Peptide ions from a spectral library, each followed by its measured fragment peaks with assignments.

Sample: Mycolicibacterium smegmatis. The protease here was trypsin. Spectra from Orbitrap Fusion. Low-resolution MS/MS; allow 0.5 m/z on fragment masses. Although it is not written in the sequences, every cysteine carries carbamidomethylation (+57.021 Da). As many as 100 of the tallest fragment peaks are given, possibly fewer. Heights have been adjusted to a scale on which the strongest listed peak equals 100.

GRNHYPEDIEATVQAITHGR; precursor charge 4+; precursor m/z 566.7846
120.19,8
129.13,11
130.07,15
131.07,7
136.14,68 imm(Y)
137.16,5
143.05,10
147.16,13
155.05,12
157.04,11
159.06,12
171.15,6
172.08,5
173.09,30
175.10,24 y1
183.16,10
185.15,84 y3^2
187.15,15
199.06,10
200.20,9
201.14,30
202.08,6
213.20,24
214.10,7
215.09,14 y2-17
217.18,9
219.16,36
227.17,25
228.10,21
229.25,10
232.20,24 y2
233.04,21
233.89,6
235.44,20
236.15,8
239.06,10
243.20,6
245.12,16
246.15,16
247.10,6
300.54,24
301.27,12
302.21,21
314.75,25 b5^2
318.71,12
342.14,29
343.22,13
369.22,40 y3
382.66,20
383.52,26
427.52,21
437.16,23
465.24,69 b4
467.29,85
470.23,74 y4
482.34,17
485.38,100 b8^2
527.85,21
542.03,39 b9^2
546.35,17
563.25,22
583.34,49 y5
584.30,29
600.35,25 a5
606.49,74 b10^2
628.34,68 b5
642.09,41 b11^2
654.38,72 y6
655.39,47
683.45,79 b12-18^2
684.32,27
692.51,55 b12^2
732.48,18
733.38,21
738.43,11
752.66,12
765.40,21 y7-17
782.42,50 y7
783.42,21 y7 iso1
804.89,10
807.46,27
869.56,9
870.56,8
872.45,12
881.52,14 y8
903.47,19
904.46,21
921.48,95
922.37,18
933.48,12
966.41,6
969.40,13 b8
970.50,13
982.67,7 y9
983.62,7
1019.53,9
1034.57,20
1053.56,9 y10
1054.81,8
1083.56,6
Confidence: 0.99